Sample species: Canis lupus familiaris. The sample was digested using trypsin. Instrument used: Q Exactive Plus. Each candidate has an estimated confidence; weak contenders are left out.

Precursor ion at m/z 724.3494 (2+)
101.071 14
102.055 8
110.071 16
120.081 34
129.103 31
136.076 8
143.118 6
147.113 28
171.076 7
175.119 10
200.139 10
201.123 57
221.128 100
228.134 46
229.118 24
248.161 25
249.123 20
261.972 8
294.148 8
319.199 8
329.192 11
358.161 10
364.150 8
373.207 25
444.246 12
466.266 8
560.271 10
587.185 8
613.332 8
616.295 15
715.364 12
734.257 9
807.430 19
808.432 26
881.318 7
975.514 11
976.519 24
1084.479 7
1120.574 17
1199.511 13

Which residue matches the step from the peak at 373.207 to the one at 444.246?
The two peaks differ by 71.039; this matches alanine (A), residue mass 71.037.

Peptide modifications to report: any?
No, none to report.

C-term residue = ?
Lysine, written K.

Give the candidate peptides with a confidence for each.
  DIEFEVVGDAPEK, 0.99

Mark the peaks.
imm E = 102.06 | imm F = 120.08 | y1-H2O = 129.10 | y1 = 147.11 | a2 = 201.12 | b2 = 229.12 | b3 = 358.16 | y3 = 373.21 | y4 = 444.25 | y6 = 616.30 | y7 = 715.36
Looks chimeric with: TFDSSC[+57.0215]HFFATK, charge 2, m/z 724.32; its peaks: y2 = 248.16 | b2 = 249.12 | y3 = 319.20 | b3 = 364.15 | y4 = 466.27 | y5 = 613.33 | y10 = 1199.51